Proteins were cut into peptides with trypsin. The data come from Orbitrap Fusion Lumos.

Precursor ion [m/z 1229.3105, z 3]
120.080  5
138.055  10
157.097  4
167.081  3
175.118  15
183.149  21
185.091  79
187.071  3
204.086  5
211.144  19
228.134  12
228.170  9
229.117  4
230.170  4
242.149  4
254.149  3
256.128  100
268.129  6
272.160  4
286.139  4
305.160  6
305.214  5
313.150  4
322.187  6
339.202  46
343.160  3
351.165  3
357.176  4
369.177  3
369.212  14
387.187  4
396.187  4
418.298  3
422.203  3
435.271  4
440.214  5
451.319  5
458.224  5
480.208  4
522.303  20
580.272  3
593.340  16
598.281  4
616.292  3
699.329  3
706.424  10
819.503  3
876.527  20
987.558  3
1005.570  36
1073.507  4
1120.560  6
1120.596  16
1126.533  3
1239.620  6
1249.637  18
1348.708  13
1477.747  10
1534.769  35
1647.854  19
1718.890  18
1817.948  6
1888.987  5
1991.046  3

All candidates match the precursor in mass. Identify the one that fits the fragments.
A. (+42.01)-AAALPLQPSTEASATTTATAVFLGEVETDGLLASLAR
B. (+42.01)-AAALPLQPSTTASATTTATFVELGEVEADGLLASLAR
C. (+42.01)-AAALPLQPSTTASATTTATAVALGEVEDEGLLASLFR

Candidate C.

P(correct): 99%
Peak assignments: immonium F (120.08), a2+ (157.10), b2-H2O+ (167.08), y1+ (175.12), LP-CO internal (183.15), b2+ (185.09), GE internal (187.07), LP internal (211.14), a3+ (228.13), EV internal (229.12), LQ internal (242.15), TAV-H2O internal (254.15), b3+ (256.13), PST-H2O internal (268.13), TAV internal (272.16), PST internal (286.14), y2-NH3+ (305.16), QPS internal (313.15), y2+ (322.19), PLQ internal (339.20), b4+ (369.21), PSTT internal (387.19), y3+ (435.27), PSTTA internal (458.22), y4+ (522.30), y5+ (593.34), y6+ (706.42), y7+ (819.50), y8+ (876.53), y9-H2O+ (987.56), y9+ (1005.57), y10+ (1120.60), y11+ (1249.64), y12+ (1348.71), y13+ (1477.75), y14+ (1534.77), y15+ (1647.85), y16+ (1718.89), y17+ (1817.95), y18+ (1888.99)